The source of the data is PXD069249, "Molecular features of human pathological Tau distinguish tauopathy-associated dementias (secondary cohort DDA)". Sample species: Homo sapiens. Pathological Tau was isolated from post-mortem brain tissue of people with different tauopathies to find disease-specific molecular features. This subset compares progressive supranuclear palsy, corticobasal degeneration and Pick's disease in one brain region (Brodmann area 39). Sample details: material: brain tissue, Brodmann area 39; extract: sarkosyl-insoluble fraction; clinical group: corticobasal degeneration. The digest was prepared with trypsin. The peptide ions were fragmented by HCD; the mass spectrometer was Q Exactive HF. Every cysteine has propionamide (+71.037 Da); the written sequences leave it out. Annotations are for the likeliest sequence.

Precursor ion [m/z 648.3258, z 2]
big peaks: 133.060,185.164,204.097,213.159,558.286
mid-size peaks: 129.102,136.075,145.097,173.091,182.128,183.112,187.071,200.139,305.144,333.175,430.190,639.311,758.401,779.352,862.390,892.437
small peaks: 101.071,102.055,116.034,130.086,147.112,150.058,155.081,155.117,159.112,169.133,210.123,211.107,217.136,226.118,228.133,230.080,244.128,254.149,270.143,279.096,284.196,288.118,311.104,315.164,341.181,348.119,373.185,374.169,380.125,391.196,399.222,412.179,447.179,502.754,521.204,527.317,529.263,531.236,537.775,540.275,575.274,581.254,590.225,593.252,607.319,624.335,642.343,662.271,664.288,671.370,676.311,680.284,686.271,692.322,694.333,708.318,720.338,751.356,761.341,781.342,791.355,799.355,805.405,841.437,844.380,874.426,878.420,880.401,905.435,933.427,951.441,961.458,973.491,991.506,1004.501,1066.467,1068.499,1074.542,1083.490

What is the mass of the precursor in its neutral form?
1294.637 Da, from (m/z − 1.00728) × 2.

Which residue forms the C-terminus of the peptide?
Residue: lysine (K).

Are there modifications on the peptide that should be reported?
Yes, specifically oxidation on M4.

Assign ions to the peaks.
y1 +K (147.112), y3 +GE (333.175), y5 +PQ (558.286), y6 +L (671.370), y7 +S (758.401), y8 +M[+15.9949] (905.435), y9 +Y (1068.499), b2 +QV (228.133), b3 +Y (391.196), y1-H2O (129.102), y1-NH3 (130.086), y3-H2O (315.164), y5-H2O (540.275), y8-CH4SO (841.437), y9-CH4SO (1004.501), b2-H2O (210.123), b2-NH3 (211.107), b3-H2O (373.185), b3-NH3 (374.169), b4-NH3 (521.204), b6-H2O (720.338), a1 (101.071), a2 (200.139), p-H2O^2 (639.311), PQGE internal (412.179), E immonium (102.055), Y immonium (136.075)

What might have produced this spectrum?
QVYM[+15.9949]SLPQGEK (confidence 90%)

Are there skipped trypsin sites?
It has none.

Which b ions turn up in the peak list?
b2 and b3.

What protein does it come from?
Glutamine synthetase (GLUL, P15104), residues 15 to 25.

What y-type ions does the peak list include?
y1, y3, y5, y6, y7, y8 and y9.